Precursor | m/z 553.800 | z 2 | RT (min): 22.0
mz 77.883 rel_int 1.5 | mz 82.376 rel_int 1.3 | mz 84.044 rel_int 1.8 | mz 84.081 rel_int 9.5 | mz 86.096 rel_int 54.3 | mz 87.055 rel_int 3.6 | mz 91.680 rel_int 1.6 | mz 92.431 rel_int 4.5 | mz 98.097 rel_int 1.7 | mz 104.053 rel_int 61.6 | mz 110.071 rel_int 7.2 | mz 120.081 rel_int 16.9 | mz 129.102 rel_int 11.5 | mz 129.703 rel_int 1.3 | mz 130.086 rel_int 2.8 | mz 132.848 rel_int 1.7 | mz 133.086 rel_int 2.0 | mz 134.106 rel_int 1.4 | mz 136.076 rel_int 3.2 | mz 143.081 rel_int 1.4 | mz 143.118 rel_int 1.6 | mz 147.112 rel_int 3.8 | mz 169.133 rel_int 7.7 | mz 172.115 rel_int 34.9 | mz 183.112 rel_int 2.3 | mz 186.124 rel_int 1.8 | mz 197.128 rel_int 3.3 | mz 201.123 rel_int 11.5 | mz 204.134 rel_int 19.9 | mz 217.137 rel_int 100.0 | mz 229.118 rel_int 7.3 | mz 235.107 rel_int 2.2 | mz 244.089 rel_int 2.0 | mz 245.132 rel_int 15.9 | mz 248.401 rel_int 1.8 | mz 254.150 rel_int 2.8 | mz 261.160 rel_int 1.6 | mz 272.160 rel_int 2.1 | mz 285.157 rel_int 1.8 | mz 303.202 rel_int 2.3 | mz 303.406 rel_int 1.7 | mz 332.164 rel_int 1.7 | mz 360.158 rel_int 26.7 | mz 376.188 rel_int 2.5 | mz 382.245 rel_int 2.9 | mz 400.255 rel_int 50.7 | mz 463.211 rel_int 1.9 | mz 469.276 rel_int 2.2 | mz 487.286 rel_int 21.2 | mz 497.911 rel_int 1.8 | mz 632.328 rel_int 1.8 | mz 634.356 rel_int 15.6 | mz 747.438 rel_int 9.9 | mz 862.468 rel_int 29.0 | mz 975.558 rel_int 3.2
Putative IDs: {"MLDLFSPVGK": 0.99}
Molecular formula: C51H83N11O14S; Calculated mass: 1105.5842 Da; Intensity explained: 85%; Bonds covered: 9 of 9; Protein: Transcription termination factor Rho (rho, P56466); Residues: 180-189; Protein's organism: Helicobacter pylori
Peak identities:
mz 77.883 rel_int 1.5 ann unknown | mz 82.376 rel_int 1.3 ann unknown | mz 84.044 rel_int 1.8 ann unknown | mz 84.081 rel_int 9.5 ann immonium K-17 | mz 86.096 rel_int 54.3 ann immonium L/I | mz 87.055 rel_int 3.6 ann unknown | mz 91.680 rel_int 1.6 ann unknown | mz 92.431 rel_int 4.5 ann unknown | mz 98.097 rel_int 1.7 ann unknown | mz 104.053 rel_int 61.6 ann immonium M | mz 110.071 rel_int 7.2 ann unknown | mz 120.081 rel_int 16.9 ann immonium F | mz 129.102 rel_int 11.5 ann y1-18 | mz 129.703 rel_int 1.3 ann unknown | mz 130.086 rel_int 2.8 ann y1-17 | mz 132.848 rel_int 1.7 ann unknown | mz 133.086 rel_int 2.0 ann unknown | mz 134.106 rel_int 1.4 ann unknown | mz 136.076 rel_int 3.2 ann unknown | mz 143.081 rel_int 1.4 ann unknown | mz 143.118 rel_int 1.6 ann unknown | mz 147.112 rel_int 3.8 ann y1 | mz 169.133 rel_int 7.7 ann int PV-28 | mz 172.115 rel_int 34.9 ann unknown | mz 183.112 rel_int 2.3 ann unknown | mz 186.124 rel_int 1.8 ann y2-18 | mz 197.128 rel_int 3.3 ann int PV | mz 201.123 rel_int 11.5 ann int LD-28 | mz 204.134 rel_int 19.9 ann y2 | mz 217.137 rel_int 100.0 ann a2 | mz 229.118 rel_int 7.3 ann int LD | mz 235.107 rel_int 2.2 ann int FS | mz 244.089 rel_int 2.0 ann unknown | mz 245.132 rel_int 15.9 ann b2 | mz 248.401 rel_int 1.8 ann unknown | mz 254.150 rel_int 2.8 ann int PVG | mz 261.160 rel_int 1.6 ann int LF | mz 272.160 rel_int 2.1 ann unknown | mz 285.157 rel_int 1.8 ann unknown | mz 303.202 rel_int 2.3 ann y3 | mz 303.406 rel_int 1.7 ann unknown | mz 332.164 rel_int 1.7 ann a3 | mz 360.158 rel_int 26.7 ann b3 | mz 376.188 rel_int 2.5 ann int DLF | mz 382.245 rel_int 2.9 ann y4-18 | mz 400.255 rel_int 50.7 ann y4 | mz 463.211 rel_int 1.9 ann unknown | mz 469.276 rel_int 2.2 ann y5-18 | mz 487.286 rel_int 21.2 ann y5 | mz 497.911 rel_int 1.8 ann unknown | mz 632.328 rel_int 1.8 ann unknown | mz 634.356 rel_int 15.6 ann y6 | mz 747.438 rel_int 9.9 ann y7 | mz 862.468 rel_int 29.0 ann y8 | mz 975.558 rel_int 3.2 ann y9

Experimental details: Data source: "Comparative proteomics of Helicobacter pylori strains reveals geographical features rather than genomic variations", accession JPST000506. Sample details: organism: Helicobacter pylori. Digested with trypsin.